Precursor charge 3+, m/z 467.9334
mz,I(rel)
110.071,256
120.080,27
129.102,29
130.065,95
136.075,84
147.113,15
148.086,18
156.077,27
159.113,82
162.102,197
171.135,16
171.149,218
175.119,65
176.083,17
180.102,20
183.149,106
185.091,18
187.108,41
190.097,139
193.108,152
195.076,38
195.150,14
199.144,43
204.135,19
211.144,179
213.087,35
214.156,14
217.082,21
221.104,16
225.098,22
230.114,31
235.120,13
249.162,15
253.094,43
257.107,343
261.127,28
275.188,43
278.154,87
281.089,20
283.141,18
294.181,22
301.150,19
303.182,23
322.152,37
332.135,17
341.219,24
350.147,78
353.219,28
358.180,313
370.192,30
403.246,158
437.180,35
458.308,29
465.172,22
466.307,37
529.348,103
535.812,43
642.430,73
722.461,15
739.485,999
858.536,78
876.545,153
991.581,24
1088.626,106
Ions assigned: 110.071 -> immonium H | 171.149 -> a2 | 175.119 -> y1 | 183.149 -> int(PL-CO) | 185.091 -> int(DP-CO) | 199.144 -> b2 | 211.144 -> int(PL) | 213.087 -> int(DP) | 225.098 -> int(DH-CO) | 235.120 -> int(HP) | 253.094 -> int(DH) | 350.147 -> int(PDH) | 353.219 -> int(PLAA) | 458.308 -> y4 | 465.172 -> int(DPDH) | 466.307 -> int(PLAAL) | 529.348 -> y5 | 535.812 -> y10-H2O²⁺ | 642.430 -> y6 | 722.461 -> y7-NH3 | 739.485 -> y7 | 876.545 -> y8 | 991.581 -> y9 | 1088.626 -> y10
Assignment: VVDPDHPLAALVR
Reliability: confident, 99%
Formula: C63H104N18O18
Calculated monoisotopic mass: 1400.7776 Da
Intensity explained: 53%
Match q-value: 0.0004
Taxon: Homo sapiens
Measured neutral mass: 1400.778 Da

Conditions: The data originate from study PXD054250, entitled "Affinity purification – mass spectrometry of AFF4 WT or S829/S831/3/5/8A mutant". The origin of the sample is Homo sapiens. The proteins had been digested by trypsin. Which instrument? Orbitrap Fusion Lumos. The software merged each recognised isotope cluster into one peak at charge 1.